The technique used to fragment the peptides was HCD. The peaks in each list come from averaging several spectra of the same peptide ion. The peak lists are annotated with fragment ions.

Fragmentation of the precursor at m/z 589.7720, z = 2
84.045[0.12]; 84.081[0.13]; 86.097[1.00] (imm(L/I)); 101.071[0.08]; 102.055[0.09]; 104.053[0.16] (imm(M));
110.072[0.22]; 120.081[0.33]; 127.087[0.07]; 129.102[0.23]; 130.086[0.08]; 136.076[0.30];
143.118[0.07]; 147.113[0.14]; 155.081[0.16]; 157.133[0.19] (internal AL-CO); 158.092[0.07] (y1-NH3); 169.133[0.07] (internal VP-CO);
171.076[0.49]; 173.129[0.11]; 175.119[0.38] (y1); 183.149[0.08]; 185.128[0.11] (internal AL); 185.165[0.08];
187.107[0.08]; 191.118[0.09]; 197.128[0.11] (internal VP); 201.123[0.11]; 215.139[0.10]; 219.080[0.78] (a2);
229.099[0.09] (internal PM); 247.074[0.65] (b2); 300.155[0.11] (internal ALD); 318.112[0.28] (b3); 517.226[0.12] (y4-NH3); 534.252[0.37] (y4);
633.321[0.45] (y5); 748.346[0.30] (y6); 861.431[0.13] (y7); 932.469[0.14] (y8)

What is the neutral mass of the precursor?
M = (m/z − 1.00728) × 2 = 1177.529 Da.

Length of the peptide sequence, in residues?
The peptide is 10 residues long.

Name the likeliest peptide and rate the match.
1) DMALDVPMMR (99%)

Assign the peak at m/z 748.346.
m/z: 748.346 | Ion: y6 | Description: the last 6 residues (DVPMMR), charge 1+

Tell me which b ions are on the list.
b2 and b3.

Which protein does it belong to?
ATP-dependent DNA helicase RecG (recG, P24230), residues 283 to 292.